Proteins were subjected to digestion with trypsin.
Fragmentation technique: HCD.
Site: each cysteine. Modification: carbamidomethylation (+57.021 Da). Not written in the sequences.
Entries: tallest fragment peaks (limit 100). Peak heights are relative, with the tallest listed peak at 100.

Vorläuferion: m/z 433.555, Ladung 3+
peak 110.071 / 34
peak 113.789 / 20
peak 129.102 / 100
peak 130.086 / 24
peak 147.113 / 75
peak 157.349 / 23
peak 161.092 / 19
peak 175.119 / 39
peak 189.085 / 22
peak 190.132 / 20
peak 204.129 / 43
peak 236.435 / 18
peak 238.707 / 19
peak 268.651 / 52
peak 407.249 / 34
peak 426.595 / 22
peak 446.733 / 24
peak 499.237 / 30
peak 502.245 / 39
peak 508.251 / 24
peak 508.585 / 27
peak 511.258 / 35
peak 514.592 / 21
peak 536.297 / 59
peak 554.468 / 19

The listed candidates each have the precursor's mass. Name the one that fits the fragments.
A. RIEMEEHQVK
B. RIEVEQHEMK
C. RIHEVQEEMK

RIHEVQEEMK, labeled C.

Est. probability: 0.99
Fragment matches:
| m/z | ion |
|---|---|
| 110.071 | Imm-H |
| 129.102 | y1-H2O |
| 130.086 | y1-NH3 |
| 147.113 | y1 |
| 204.129 | b3^2 |
| 268.651 | b4^2 |
| 407.249 | b3 |
| 446.733 | b7^2 |
| 502.245 | b8-H2O^2 |
| 511.258 | b8^2 |
| 536.297 | b4 |